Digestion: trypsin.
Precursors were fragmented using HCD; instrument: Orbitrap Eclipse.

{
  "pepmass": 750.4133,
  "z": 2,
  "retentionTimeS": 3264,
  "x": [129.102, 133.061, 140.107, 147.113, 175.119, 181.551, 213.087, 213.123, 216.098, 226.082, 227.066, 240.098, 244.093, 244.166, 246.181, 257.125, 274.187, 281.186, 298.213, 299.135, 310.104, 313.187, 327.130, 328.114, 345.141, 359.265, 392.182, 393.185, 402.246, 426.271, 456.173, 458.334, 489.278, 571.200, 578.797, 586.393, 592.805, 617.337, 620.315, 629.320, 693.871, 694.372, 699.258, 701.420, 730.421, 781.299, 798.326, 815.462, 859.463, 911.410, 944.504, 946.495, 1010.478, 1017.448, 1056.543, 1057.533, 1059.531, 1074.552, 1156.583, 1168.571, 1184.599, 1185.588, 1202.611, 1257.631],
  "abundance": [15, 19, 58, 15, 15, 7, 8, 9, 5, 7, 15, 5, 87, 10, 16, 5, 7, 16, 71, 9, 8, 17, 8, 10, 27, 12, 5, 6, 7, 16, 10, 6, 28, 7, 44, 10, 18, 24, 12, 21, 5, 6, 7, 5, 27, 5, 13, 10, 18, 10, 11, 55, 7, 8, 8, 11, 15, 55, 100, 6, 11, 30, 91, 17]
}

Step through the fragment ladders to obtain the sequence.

The precursor appears at m/z 750.4133 with charge 2+; its neutral mass is 1498.812 Da.

We read the y series from the C-terminus, starting from water plus a proton (19.018):
y1 175.119: +156.101 = R
y2 274.187: +99.068 = V
y3 402.246: +128.059 = Q
y4 489.278: +87.032 = S
y5 617.337: +128.059 = Q
y6 730.421: +113.084 = L/I
y7 859.463: +129.042 = E
y8 946.495: +87.032 = S
y9 1074.552: +128.057 = Q
y10 1202.611: +128.059 = Q
Beyond the last y ion, up to the whole peptide (MH+): 297.21 = residues left unassigned

b series, N-terminal residue first, counted from a proton (1.007):
b? 298.213: +297.206 = residues left unassigned
b? 426.271: +128.058 = Q

Combined: <gap 297.206>QQSELQSQVR. These steps give only the mass of each gap. Leu and Ile weigh the same, so both are written L.

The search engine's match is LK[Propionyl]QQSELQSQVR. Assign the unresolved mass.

- LK[Propionyl]: calculated 297.205, observed 297.206
Whole peptide: calculated 1498.810 Da, measured 1498.812.

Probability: 90%
Fragment ions: y1 = 175.119, int QS = 216.098, int QQ = 257.125, y2 = 274.187, b2-NH3 = 281.186, b2 = 298.213, int K[Propionyl]Q = 313.187, int QSE-H2O = 327.130, int QSE = 345.141, y3 = 402.246, b3 = 426.271, y4 = 489.278, y10-H2O^2+ = 592.805, y5 = 617.337, y11^2+ = 693.871, y11^2+ M+1 = 694.372, y6 = 730.421, y7 = 859.463, y8 = 946.495, y9-H2O = 1056.543, y9-NH3 = 1057.533, y9 = 1074.552, y10-H2O = 1184.599, y10-NH3 = 1185.588, y10 = 1202.611